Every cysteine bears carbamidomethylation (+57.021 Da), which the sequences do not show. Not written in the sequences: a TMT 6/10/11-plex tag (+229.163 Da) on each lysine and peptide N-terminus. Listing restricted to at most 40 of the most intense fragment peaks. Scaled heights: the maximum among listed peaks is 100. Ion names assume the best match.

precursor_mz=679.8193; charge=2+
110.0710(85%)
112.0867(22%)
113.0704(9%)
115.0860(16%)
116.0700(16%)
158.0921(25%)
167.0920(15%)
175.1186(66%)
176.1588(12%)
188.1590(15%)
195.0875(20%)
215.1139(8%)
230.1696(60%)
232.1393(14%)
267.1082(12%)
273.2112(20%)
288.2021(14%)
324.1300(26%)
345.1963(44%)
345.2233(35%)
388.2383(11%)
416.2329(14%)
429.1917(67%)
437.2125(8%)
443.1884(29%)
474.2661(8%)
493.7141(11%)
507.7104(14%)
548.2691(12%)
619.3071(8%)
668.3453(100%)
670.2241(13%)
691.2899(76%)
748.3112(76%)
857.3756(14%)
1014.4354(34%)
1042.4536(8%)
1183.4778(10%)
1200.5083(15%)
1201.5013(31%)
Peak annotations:
* 110.0710 = immonium H
* 112.0867 = immonium R-NH3
* 158.0921 = y1-NH3+
* 167.0920 = internal GH-CO
* 175.1186 = y1+
* 195.0875 = internal GH
* 215.1139 = y2-NH3+
* 230.1696 = intact tag
* 232.1393 = y2+
* 267.1082 = internal HE
* 324.1300 = internal GHE
* 345.1963 = b1+
* 345.2233 = y3+
* 388.2383 = a2+
* 416.2329 = b2+
* 437.2125 = internal GHEI
* 443.1884 = b6++
* 474.2661 = y4+
* 507.7104 = b7++
* 548.2691 = a3+
* 668.3453 = y6+
* 691.2899 = b4+
* 748.3112 = b5+
* 1014.4354 = y9+
Proposed peptide: DACDGHEIGR [secure]
Chemical formula: C51[13C]4H88N17[15N]O20S; Monoisotopic mass: 1357.6248 Da; Precursor error: -0.5 ppm; Backbone bonds with an ion: 8 of 9; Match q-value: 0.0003; From protein: Nuclear pore complex protein Nup205 (NUP205, Q92621); Position in protein: 1484-1493; Organism: Homo sapiens; Precursor neutral mass: 1357.624 Da

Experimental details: Sample: Homo sapiens. Digested with trypsin. The peptides were measured on Q Exactive.